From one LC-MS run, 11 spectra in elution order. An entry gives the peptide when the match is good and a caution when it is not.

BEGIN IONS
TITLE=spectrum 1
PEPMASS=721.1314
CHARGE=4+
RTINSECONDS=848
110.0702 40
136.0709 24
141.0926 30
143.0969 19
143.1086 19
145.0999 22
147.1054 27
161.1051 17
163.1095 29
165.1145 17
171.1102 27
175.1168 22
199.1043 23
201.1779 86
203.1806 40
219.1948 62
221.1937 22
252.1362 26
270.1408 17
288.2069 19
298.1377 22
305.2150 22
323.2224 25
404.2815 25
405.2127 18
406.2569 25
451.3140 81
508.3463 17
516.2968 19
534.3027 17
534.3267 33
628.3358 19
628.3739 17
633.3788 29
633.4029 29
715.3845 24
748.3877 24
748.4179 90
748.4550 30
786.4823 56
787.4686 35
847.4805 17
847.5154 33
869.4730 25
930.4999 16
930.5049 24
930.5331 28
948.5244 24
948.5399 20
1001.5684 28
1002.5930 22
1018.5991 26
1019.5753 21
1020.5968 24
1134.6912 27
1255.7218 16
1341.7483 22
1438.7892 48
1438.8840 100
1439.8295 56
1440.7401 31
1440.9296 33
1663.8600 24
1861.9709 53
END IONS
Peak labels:
748.4179 → b4
451.3140 → y1
786.4823 → y4
1861.9709 → y15
110.0702 → immonium H
534.3267 → b2
633.3788 → b3
930.5331 → b6-H2O
1001.5684 → b7-H2O
406.2569 → b1
715.3845 → y11(2+)
1663.8600 → y13
948.5244 → b6
305.2150 → whole tag
1019.5753 → b7
847.4805 → b5
Top candidate: (itraq8)-TQVDVTAPTAYSSPSGEVPTHK(itraq8) isolated at M+1 (confidence 0.99)
Modified residues: an iTRAQ 8-plex tag on the N-terminus and an iTRAQ 8-plex tag on K22
Bond coverage: 11 of 21
Measured neutral mass: 2880.496 Da (M+1 peak)

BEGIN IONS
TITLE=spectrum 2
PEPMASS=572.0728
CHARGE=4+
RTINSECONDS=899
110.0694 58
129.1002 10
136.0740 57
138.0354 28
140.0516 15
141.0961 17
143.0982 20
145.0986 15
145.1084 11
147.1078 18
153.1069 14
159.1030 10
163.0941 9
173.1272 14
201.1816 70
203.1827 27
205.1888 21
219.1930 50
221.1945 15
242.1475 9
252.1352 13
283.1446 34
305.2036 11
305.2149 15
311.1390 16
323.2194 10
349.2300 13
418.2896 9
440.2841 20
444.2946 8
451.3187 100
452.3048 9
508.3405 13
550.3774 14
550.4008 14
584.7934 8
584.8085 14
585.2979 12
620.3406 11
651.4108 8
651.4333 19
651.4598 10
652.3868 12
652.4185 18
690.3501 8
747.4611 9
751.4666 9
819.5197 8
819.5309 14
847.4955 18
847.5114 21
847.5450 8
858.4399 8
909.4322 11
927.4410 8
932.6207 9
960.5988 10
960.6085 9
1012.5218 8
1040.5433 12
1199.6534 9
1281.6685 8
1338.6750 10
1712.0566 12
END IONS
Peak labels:
451.3187 → y1
110.0694 → immonium H
136.0740 → immonium Y
283.1446 → a2
651.4333 → y3
311.1390 → b2
550.3774 → y2
1040.5433 → b8
909.4322 → b7-H2O
1338.6750 → b11
1281.6685 → b10
819.5197 → y5
927.4410 → b7
584.7934 → b9(2+)
Top candidate: YFLHQHTIQLGQPATVK(itraq8) (confidence 0.99)
Modified residues: an iTRAQ 8-plex tag on K17
Bond coverage: 10 of 16
Measured neutral mass: 2284.262 Da

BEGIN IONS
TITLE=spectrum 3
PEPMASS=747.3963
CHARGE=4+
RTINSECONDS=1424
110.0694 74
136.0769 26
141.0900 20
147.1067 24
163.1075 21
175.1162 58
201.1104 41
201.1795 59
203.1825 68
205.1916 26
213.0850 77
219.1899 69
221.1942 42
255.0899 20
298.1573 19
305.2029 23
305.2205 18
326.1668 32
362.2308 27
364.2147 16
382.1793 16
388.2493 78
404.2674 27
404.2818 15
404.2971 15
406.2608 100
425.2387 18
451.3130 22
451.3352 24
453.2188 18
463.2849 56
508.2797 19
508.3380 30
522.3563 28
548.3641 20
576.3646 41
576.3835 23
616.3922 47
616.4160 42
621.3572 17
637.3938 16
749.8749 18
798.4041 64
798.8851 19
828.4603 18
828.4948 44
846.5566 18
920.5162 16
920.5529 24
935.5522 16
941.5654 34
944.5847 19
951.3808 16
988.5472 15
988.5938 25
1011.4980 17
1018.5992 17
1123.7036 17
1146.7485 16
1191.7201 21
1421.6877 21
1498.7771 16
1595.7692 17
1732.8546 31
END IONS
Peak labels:
406.2608 → b1
110.0694 → immonium H
798.4041 → y10(2+)
175.1162 → y1
616.3922 → b3
941.5654 → b6
1732.8546 → y11
136.0769 → immonium Y
749.8749 → y9(2+)
425.2387 → internal PDIV
828.4603 → b5
1595.7692 → y10
951.3808 → y7-H2O
Top candidate: (itraq8)-TPLPDIVTIHPPK(itraq8)EEEEYN(deam)R (confidence 0.85)
Modified residues: an iTRAQ 8-plex tag on the N-terminus, an iTRAQ 8-plex tag on K13 and deamidation on N19
Bond coverage: 8 of 19
Measured neutral mass: 2985.556 Da

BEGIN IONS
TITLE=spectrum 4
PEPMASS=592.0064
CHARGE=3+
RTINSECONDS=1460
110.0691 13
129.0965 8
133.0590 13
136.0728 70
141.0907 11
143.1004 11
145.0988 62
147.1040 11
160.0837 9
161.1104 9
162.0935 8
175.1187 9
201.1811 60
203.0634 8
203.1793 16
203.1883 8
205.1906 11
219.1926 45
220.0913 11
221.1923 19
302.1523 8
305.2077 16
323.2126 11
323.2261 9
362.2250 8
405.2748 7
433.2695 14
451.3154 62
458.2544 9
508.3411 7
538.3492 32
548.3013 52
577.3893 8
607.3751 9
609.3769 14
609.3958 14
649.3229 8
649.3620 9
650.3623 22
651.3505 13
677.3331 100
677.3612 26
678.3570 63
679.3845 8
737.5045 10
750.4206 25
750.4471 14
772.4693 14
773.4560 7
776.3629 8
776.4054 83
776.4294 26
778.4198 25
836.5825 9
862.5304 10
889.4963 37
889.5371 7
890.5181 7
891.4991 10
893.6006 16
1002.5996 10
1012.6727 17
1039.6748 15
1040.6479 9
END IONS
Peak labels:
677.3331 → b4
776.4054 → b5
136.0728 → immonium Y
451.3154 → y1
548.3013 → b3
889.4963 → b6
538.3492 → y2
433.2695 → b2
609.3958 → y3
405.2748 → a2
Top candidate: (itraq8)-GAN(deam)EVLLYASK(itraq8) (confidence 0.99)
Modified residues: an iTRAQ 8-plex tag on the N-terminus, deamidation on N3 and an iTRAQ 8-plex tag on K11
Bond coverage: 8 of 10
Measured neutral mass: 1772.997 Da

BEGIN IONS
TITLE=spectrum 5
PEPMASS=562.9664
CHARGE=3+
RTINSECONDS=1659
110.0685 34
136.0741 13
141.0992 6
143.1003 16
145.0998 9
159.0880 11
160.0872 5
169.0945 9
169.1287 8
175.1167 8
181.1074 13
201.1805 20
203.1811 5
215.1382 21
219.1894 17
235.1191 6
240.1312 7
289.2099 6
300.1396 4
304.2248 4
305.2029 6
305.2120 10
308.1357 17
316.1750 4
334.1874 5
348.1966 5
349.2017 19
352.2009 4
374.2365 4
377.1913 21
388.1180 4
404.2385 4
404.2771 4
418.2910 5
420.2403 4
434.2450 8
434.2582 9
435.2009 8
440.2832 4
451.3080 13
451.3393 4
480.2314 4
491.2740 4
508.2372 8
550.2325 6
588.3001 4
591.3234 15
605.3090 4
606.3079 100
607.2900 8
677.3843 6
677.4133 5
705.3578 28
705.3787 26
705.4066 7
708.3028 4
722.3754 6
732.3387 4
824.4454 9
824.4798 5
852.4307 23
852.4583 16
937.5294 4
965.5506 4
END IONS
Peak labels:
606.3079 → b3
110.0685 → immonium H
705.3787 → b4
852.4307 → b5
215.1382 → y2
591.3234 → y6
305.2120 → whole tag
824.4454 → a5
434.2582 → b1
677.3843 → a4
722.3754 → y7
334.1874 → y3-H2O
588.3001 → b3-H2O
352.2009 → y3
300.1396 → internal MPA
491.2740 → b2
Top candidate: (itraq8)-EGDVFIMPAAHPV (confidence 0.99)
Modified residues: an iTRAQ 8-plex tag on the N-terminus
Bond coverage: 9 of 12
Measured neutral mass: 1685.877 Da

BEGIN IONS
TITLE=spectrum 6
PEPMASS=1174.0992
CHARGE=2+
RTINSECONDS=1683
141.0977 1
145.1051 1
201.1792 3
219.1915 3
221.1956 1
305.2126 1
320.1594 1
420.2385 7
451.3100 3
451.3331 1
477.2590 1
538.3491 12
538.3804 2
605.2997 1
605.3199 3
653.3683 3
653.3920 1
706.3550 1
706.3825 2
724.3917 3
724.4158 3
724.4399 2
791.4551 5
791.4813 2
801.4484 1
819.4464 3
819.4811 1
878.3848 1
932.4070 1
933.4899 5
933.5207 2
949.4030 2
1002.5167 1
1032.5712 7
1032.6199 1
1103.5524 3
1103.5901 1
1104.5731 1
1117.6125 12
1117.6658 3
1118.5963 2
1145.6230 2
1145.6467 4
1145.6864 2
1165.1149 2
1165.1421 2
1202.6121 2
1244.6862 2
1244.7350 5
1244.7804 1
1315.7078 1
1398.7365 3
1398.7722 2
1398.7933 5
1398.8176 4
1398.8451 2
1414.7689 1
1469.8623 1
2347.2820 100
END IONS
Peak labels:
1117.6125 → y7
791.4551 → y4
1398.7933 → y10
949.4030 → b8
305.2126 → whole tag
320.1594 → b3
Top candidate: TAFWENEAPALPTQPENK(itraq8) (confidence 0.80)
Measured neutral mass: 2346.184 Da

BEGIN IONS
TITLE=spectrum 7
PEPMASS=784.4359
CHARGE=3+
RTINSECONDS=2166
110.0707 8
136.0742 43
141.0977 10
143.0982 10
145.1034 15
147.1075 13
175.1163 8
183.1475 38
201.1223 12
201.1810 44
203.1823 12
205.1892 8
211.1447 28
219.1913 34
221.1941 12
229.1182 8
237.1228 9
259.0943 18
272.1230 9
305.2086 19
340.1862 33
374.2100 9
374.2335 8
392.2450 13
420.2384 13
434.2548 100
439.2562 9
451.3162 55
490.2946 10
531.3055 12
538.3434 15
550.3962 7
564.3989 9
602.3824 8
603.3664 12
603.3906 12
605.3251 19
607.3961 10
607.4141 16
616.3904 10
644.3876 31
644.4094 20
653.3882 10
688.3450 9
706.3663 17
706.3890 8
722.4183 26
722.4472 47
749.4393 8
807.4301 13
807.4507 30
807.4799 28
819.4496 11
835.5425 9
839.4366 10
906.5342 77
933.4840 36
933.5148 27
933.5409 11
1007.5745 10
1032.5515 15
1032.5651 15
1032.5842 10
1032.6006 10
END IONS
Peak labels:
434.2548 → b1
906.5342 → b5
451.3162 → y1
722.4472 → y4
136.0742 → immonium Y
340.1862 → internal PIE
644.3876 → b3
807.4507 → b4
933.5148 → y6-NH3
607.4141 → y3
531.3055 → b2
1007.5745 → y7
616.3904 → a3
374.2100 → internal PIY
272.1230 → internal VGD
439.2562 → internal VPIE
550.3962 → y2
Top candidate: (itraq8)-EPIYVPIEVGDIN(deam)GVK(itraq8) (confidence 0.99)
Modified residues: an iTRAQ 8-plex tag on the N-terminus, deamidation on N13 and an iTRAQ 8-plex tag on K16
Bond coverage: 10 of 15
Measured neutral mass: 2350.286 Da

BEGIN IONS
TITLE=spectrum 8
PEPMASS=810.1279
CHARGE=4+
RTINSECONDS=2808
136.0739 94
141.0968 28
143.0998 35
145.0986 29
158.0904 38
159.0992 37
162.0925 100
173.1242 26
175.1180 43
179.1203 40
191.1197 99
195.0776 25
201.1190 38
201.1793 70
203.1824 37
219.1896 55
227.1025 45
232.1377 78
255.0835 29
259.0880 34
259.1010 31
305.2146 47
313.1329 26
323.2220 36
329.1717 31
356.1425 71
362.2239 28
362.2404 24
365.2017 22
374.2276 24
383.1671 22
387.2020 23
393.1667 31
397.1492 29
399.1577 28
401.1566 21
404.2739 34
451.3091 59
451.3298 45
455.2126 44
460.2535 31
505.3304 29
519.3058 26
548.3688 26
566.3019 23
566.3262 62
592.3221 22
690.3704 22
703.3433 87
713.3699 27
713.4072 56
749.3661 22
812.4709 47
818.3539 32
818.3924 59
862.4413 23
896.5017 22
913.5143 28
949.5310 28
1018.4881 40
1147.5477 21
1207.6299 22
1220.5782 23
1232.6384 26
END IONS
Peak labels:
136.0739 → immonium Y
703.3433 → y7
232.1377 → y2
566.3262 → b3
713.4072 → b4
305.2146 → whole tag
812.4709 → b5
455.2126 → internal PEEV
175.1180 → y1
1018.4881 → y10
158.0904 → y1-NH3
818.3539 → y8
460.2535 → y4
913.5143 → b6
1232.6384 → b9-H2O
362.2404 → b1
1147.5477 → y11
Top candidate: (itraq8)-GFGFVTYSSPEEVNSAIESLDGADLN(deam)GR isolated at M+1 (confidence 0.45); alternatively (itraq8)-GFGFVTYSSPEEVN(deam)SAIESLDGADLN(deam)GR (confidence 0.35)
Measured neutral mass: 3236.482 Da (M+1 peak)

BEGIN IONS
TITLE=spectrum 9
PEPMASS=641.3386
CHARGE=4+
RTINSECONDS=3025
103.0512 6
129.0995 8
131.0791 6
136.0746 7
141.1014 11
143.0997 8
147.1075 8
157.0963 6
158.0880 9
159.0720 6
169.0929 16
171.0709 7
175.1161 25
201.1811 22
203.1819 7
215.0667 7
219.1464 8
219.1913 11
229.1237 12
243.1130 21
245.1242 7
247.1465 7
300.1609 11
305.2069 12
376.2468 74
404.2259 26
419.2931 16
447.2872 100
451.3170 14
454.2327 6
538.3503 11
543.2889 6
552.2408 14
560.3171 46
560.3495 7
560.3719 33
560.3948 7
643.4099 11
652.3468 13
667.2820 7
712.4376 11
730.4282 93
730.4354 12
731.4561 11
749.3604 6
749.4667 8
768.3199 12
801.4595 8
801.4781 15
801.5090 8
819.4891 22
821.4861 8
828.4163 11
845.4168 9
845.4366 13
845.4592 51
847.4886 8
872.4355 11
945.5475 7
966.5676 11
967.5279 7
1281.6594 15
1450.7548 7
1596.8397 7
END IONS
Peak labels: -
Top candidate: no confident match
Measured neutral mass: 2561.325 Da

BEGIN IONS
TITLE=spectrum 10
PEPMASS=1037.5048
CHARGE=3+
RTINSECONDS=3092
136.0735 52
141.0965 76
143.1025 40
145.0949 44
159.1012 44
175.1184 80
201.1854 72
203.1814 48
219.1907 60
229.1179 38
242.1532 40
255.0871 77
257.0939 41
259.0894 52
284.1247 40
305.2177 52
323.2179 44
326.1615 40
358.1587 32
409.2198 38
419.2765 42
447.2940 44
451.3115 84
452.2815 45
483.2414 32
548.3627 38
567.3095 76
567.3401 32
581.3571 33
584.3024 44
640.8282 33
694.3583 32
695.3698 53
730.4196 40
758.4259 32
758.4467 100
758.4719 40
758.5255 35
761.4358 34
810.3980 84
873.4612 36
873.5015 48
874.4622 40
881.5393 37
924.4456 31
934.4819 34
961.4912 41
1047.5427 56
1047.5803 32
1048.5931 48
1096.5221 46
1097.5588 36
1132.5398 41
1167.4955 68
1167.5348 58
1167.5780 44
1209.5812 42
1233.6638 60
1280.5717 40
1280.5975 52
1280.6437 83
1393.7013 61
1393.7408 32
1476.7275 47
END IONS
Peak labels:
758.4467 → y7
810.3980 → b4
175.1184 → y1
567.3095 → b2
1393.7013 → b9
1233.6638 → y12
1167.5348 → b7
1047.5427 → y10
695.3698 → b3
1280.5975 → b8
1476.7275 → y15
452.2815 → b1
924.4456 → b5
Top candidate: (itraq8)-FDQN(deam)NENLIIQGDASVSSN(deam)GALQLTR (confidence 0.95)
Modified residues: an iTRAQ 8-plex tag on the N-terminus, deamidation on N4 and deamidation on N19
Bond coverage: 13 of 25
Measured neutral mass: 3109.493 Da

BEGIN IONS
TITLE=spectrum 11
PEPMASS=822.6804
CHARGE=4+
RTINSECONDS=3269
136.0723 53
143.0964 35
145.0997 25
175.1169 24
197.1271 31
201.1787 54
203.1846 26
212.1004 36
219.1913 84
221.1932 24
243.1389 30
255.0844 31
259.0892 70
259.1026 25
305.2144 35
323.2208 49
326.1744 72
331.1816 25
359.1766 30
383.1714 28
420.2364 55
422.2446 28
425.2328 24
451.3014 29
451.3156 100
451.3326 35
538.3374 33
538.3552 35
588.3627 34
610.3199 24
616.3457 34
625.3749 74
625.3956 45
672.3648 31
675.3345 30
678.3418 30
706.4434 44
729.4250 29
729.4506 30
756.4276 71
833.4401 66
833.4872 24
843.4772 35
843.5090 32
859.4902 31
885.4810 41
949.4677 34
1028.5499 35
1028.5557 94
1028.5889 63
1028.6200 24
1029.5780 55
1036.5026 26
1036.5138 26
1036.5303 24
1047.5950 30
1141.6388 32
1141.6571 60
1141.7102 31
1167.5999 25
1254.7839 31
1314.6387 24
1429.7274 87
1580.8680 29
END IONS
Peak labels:
451.3156 → y1
1028.5557 → b8
1429.7274 → y11
625.3749 → y3
756.4276 → y4
1141.6571 → b9
885.4810 → y5
305.2144 → whole tag
843.4772 → b5
538.3552 → y2
588.3627 → a3
729.4506 → b4
1580.8680 → b13-H2O
Top candidate: (itraq8)-Q(-nh3)SLINAGGIIEQSFLPGGFSVEMSSK(itraq8) (confidence 0.30); alternatively (itraq8)-QSLIN(-nh3)AGGIIEQSFLPGGFSVEMSSK(itraq8) (confidence 0.05)
Measured neutral mass: 3286.692 Da

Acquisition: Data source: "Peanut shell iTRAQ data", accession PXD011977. Sample source (organism): Arachis hypogaea. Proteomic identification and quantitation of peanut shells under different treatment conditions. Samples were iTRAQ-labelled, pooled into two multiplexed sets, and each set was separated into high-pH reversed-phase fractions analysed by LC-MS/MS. Conditions of this sample: run type: fraction series; material: shell; extract: high-pH reversed-phase peptide fraction; itraq channels: mixed treatment conditions. Proteins were cut into peptides with trypsin. Measurements were performed with TripleTOF 5600 as the instrument.